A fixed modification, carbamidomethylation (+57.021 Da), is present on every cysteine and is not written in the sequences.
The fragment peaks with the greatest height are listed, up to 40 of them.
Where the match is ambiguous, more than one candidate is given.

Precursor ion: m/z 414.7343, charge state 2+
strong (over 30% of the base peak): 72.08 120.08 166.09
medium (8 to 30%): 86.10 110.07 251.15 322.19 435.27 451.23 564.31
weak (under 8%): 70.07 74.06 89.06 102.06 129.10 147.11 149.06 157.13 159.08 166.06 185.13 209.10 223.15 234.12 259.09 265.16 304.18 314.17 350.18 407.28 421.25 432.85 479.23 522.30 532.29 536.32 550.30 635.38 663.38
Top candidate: LHALEVF
Reliability: fairly confident
Lower-ranked matches: none in contention
Modified residues: none
Formula: C40H61N9O10
Calculated monoisotopic mass: 827.4541 Da
Error: -0.1 ppm
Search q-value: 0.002
Protein match: Trehalose-6-phosphate synthase (SMACR_06043, A0A8S8ZHB7)
Location: 299-305
Observed mass: 827.454 Da
Specificity: one end was not made by the enzyme
Residues the ladder does not order: L1-H2
Peak labels:
mz,ion
166.09,y1+
265.16,y2+
251.15,b2+
322.19,b3+
435.27,b4+
564.31,b5+
663.38,b6+
304.18,b3-H2O+
223.15,a2+
407.28,a4+
536.32,a5+
157.13,int AL-CO
185.13,int AL
209.10,int HA
314.17,int ALE
451.23,int HALE
72.08,V immonium
86.10,L/I immonium
102.06,E immonium
110.07,H immonium
120.08,F immonium

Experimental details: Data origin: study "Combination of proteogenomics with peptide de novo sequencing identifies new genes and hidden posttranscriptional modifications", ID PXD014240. Taxonomy: Sordaria macrospora. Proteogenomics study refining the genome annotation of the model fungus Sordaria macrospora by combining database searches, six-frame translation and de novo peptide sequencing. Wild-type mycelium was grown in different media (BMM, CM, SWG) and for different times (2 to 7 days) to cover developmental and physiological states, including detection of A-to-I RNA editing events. Sample details: strain: R19027 (wild type); genotype: wild type; genome: PRJNA391581; material: mycelium; time: 7 days; medium: BMM liquid medium; method: trypsin digestion, pH 8. The peptides come from proteins digested with trypsin.